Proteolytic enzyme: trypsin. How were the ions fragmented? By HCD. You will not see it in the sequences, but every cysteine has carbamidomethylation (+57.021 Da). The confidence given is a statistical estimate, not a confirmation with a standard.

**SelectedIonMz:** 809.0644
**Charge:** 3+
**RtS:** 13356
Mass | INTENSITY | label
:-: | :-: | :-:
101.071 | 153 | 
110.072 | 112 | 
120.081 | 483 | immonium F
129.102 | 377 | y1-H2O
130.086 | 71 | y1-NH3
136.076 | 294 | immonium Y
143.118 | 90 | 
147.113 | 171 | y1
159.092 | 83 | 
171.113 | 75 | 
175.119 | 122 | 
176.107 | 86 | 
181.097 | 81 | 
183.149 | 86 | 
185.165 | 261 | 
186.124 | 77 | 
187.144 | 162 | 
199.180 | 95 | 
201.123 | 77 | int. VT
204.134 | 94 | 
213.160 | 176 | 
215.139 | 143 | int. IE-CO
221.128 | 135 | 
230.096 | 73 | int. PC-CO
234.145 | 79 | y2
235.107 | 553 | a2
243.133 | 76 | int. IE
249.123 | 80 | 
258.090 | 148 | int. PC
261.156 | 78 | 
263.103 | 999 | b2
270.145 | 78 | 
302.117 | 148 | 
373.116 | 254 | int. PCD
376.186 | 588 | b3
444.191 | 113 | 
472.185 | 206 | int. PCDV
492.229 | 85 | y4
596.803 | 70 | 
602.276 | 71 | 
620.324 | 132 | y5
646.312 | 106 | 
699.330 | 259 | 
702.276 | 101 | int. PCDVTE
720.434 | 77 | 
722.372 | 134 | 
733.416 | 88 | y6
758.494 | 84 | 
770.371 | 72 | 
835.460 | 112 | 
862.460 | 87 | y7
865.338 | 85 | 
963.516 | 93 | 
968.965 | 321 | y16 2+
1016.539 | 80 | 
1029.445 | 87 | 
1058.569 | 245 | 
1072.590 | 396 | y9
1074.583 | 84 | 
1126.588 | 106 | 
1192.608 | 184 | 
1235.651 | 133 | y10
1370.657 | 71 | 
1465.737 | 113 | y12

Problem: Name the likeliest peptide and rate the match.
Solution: DFILPCDVTEYPIEIKEESK (confidence 99%)

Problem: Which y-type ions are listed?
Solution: y1, y2, y4, y5, y6, y7, y9, y10, y12 and y16.

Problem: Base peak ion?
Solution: It is b2 at m/z 263.103: the first 2 residues (DF), charge 1+.

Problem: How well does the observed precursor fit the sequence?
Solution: Since the calculated m/z is 809.0663, the error works out to -2.3 ppm.